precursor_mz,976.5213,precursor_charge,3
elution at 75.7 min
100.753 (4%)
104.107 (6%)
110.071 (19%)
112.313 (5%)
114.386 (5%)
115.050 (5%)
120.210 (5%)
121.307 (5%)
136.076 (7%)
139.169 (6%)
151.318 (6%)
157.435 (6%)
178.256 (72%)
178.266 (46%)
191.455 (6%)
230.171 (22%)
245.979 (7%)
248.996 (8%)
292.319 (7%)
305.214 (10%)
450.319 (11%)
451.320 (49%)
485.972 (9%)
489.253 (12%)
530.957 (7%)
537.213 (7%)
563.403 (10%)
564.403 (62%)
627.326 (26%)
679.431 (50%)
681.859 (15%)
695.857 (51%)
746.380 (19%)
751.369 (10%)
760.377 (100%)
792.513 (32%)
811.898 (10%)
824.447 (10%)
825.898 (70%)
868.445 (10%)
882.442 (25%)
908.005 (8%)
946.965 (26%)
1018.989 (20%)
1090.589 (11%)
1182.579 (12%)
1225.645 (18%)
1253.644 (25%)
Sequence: [+304.2071]-TREGNDLYHEMIESGVIN[+0.9840]LK[+304.2071]
Assignment confidence: near certain
Molecular formula: C115[13C]14H209N29[15N]4O41S
Calculated monoisotopic mass: 2926.5356 Da
Precursor error: +2.2 ppm
Cleavages seen: 13 of 19
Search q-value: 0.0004
Source protein: ATP synthase F(1) complex catalytic subunit beta, mitochondrial (Atp5f1b, P56480)
Location: 240-259
Peak annotations:
451.320  y1
564.403  y2
679.431  y3
792.513  y4
489.253  b6^2+
1090.589  b7
1253.644  b8
627.326  b8^2+
695.857  b9^2+
760.377  b10^2+
825.898  b11^2+
882.442  b12^2+
946.965  b13^2+
1018.989  b15^2+
1182.579  b18^2+
751.369  b10-18^2+
1225.645  a8
110.071  imm. H
136.076  imm. Y
305.214  intact tag

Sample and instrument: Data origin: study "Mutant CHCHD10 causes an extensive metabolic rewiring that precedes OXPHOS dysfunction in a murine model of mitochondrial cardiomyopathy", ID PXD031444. Biological source: Mus musculus. Sample details: material: heart. enzyme=trypsin. Instrument: Orbitrap Fusion Lumos; fragmentation: HCD.